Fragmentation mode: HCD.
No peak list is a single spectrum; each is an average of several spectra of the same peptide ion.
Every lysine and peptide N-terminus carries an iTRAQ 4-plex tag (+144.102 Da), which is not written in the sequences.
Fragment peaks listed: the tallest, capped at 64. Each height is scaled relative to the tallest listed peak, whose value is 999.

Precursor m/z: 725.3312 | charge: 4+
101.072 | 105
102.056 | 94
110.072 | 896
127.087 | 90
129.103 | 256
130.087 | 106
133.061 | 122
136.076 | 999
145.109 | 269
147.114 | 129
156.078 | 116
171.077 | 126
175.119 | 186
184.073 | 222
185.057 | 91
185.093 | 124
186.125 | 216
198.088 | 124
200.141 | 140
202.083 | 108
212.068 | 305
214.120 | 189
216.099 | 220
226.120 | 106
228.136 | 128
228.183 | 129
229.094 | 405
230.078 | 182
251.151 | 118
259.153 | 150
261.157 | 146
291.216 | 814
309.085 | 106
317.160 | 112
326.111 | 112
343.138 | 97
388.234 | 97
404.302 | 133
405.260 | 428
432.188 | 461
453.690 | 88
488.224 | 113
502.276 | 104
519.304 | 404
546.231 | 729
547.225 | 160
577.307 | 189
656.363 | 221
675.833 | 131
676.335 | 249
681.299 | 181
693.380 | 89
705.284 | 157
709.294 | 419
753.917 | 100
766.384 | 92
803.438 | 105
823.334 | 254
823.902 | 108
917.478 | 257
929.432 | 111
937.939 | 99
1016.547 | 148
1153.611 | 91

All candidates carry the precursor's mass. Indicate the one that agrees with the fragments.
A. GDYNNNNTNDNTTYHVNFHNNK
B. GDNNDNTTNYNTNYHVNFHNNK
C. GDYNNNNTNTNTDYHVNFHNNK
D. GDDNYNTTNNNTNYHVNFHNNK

Final answer: D, GDDNYNTTNNNTNYHVNFHNNK. Matched b and y ions by option: 10 for A, 11 for B, 11 for C and 15 for D.

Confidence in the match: confident
Annotation:
- 110.072: imm H
- 136.076: imm Y
- 145.109: tag ion
- 186.125: int(VN-28)
- 198.088: int(NT-18)
- 202.083: int(DN-28)
- 214.120: int(VN)
- 216.099: int(NT)
- 229.094: int(NN)
- 230.078: int(DN)
- 291.216: y1
- 317.160: b2
- 343.138: int(NNN)
- 388.234: y2-17
- 405.260: y2
- 432.188: b3
- 502.276: y3-17
- 519.304: y3
- 546.231: b4
- 547.225: b4 iso1
- 577.307: y8(2+)
- 656.363: y4
- 681.299: a5
- 709.294: b5
- 766.384: y11(2+)
- 803.438: y5
- 823.334: b6
- 917.478: y6
- 1016.547: y7
- 1153.611: y8